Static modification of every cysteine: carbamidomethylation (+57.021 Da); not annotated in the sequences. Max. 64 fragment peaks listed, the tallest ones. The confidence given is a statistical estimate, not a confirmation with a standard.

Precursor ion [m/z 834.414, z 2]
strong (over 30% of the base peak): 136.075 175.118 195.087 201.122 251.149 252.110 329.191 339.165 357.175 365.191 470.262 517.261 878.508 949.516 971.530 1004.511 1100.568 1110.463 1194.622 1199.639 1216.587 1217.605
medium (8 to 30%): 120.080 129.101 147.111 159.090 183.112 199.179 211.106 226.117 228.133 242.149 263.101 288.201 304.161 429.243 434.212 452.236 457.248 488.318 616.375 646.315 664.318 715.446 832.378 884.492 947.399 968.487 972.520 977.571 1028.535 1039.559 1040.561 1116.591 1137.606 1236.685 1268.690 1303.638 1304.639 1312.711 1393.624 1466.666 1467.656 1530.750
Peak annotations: 1216.587 y10, 175.118 y1, 365.191 b4, 195.087 b2, 1004.511 y8, 252.110 b3, 1304.639 y11 13C, 1530.750 y14, 1303.638 y11, 434.212 b5-H2O, 288.201 y2
Call: HGGLSPDLQSMEQIR
Match probability: 0.99
Next best: -
Modifications: none
Elemental formula: C69H114N22O24S
Theoretical neutral mass: 1666.8097 Da
Bonds covered: 8 of 14
Observed mass: 1666.813 Da
Termini: one end was not made by the enzyme

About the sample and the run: Sample: Homo sapiens. Proteins were digested with trypsin. The instrument was Q Exactive, and the fragmentation method was HCD.